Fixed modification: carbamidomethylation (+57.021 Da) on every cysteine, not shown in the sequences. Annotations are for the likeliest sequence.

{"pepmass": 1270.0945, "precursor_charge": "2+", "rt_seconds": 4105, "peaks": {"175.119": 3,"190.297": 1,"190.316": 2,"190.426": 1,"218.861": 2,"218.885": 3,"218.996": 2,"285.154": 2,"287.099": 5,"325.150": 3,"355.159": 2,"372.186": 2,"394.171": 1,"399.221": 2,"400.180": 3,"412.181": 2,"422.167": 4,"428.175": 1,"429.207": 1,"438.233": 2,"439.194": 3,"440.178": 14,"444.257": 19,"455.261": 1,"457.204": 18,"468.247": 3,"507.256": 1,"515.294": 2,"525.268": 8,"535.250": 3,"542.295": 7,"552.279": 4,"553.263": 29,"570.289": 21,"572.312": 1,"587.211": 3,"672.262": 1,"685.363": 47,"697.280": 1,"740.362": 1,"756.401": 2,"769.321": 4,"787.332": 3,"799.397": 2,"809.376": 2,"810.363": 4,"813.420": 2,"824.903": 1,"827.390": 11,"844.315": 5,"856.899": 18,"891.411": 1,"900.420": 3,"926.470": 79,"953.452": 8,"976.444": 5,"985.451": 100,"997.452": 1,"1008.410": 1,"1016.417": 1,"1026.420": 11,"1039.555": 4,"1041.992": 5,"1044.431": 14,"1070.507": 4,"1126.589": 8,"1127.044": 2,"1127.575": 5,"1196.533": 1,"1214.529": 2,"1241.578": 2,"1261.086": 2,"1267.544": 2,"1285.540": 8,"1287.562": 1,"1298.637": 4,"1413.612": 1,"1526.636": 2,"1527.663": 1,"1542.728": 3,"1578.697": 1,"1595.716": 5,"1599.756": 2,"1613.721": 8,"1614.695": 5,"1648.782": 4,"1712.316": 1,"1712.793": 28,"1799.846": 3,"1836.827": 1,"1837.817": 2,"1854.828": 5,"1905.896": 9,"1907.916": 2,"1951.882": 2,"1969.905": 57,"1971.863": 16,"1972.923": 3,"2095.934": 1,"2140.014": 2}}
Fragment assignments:
  175.119 y1
  444.257 y4
  515.294 y5
  572.312 y6
  685.363 y7
  756.401 y8
  813.420 y9
  926.470 y10
  1039.555 y11
  1126.589 y12
  1298.637 y14
  1542.728 y16
  1599.756 y17
  1712.793 y18
  856.899 y18^2
  1799.846 y19
  900.420 y19^2
  1969.905 y21
  985.451 y21^2
  1041.992 y22^2
  2140.014 y23
  1070.507 y23^2
  1127.044 y24^2
  287.099 b3
  400.180 b4
  457.204 b5
  570.289 b6
  740.362 b8
  827.390 b9
  997.452 b11
  1413.612 b15
  1613.721 b17
  1854.828 b20
  2095.934 b23
  824.903 y18-64^2
  891.411 y19-18^2
  1905.896 y21-64
  1951.882 y21-18
  953.452 y21-64^2
  976.444 y21-18^2
  439.194 b5-18
  440.178 b5-17
  552.279 b6-18
  553.263 b6-17
  809.376 b9-18
  810.363 b9-17
  1595.716 b17-18
  1836.827 b20-18
  1837.817 b20-17
  372.186 a4
  429.207 a5
  542.295 a6
  799.397 a9
  1261.086 p-18^2
  285.154 internal-GNL
  412.181 internal-P(ox)GAP(ox)G
  428.175 internal-P(ox)GSP(ox)G
  587.211 internal-P(ox)GPM(ox)GD
Peptide matches:
1. DGNLGIP(ox)GSP(ox)GPM(ox)GDSIP(ox)GAP(ox)GAP(ox)GVR [tentative]
2. DGNLGIP(ox)GSP(ox)GP(ox)MGDSIP(ox)GAP(ox)GAP(ox)GVR [speculative]
The site of the modification is ambiguous.
Precursor neutral mass: 2538.174 Da

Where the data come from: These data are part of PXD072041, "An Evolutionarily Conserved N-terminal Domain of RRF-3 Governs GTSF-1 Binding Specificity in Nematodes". Species listed for the study: Caenorhabditis briggsae and Pristionchus pacificus. Sample conditions: material: whole animals (gravid adults); genotype: wild type; treatment: IgG control (rabbit IgG); time: adult; extract: immunoprecipitation. Digested with trypsin. Setup: Q Exactive Plus, HCD.